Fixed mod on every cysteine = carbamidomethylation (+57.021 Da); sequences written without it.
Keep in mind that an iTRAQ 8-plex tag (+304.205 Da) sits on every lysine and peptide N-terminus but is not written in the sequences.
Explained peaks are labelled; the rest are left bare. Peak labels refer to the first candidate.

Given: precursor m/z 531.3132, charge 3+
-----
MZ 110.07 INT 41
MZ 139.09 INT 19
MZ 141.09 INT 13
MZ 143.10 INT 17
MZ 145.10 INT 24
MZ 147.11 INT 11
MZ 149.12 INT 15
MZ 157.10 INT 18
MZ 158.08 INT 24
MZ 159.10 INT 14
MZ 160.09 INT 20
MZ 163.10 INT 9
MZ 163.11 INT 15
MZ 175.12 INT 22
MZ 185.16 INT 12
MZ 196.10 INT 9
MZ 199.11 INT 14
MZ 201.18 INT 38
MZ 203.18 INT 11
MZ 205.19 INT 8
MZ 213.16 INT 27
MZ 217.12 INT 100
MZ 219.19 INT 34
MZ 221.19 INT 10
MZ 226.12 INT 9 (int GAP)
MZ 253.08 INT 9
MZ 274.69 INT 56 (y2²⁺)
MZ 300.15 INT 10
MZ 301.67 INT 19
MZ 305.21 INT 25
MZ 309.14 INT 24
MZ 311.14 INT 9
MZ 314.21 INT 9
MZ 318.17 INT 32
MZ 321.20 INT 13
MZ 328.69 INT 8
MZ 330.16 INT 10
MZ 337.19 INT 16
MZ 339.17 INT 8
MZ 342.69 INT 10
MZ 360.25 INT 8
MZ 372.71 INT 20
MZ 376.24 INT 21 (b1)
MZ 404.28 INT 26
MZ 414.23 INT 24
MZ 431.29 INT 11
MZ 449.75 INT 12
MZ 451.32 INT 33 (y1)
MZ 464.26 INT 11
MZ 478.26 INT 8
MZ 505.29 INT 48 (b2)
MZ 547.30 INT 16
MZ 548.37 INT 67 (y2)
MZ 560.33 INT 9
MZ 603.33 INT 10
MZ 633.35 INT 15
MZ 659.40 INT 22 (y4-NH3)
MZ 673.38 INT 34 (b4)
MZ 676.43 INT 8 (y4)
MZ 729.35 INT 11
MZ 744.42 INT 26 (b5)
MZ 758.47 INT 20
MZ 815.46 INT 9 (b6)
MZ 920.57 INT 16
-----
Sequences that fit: {"AEPAAATGAPK": "99%"}
PTMs: only the fixed ones
Monoisotopic mass: 1590.9191 Da

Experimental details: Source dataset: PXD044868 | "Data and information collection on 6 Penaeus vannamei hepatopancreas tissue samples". The origin of the sample is Penaeus vannamei. Conditions of this sample: material: hepatopancreas; treatment: white spot syndrome virus infection; time: 12 h post infection. The proteins had been digested by trypsin. Run on Q Exactive HF.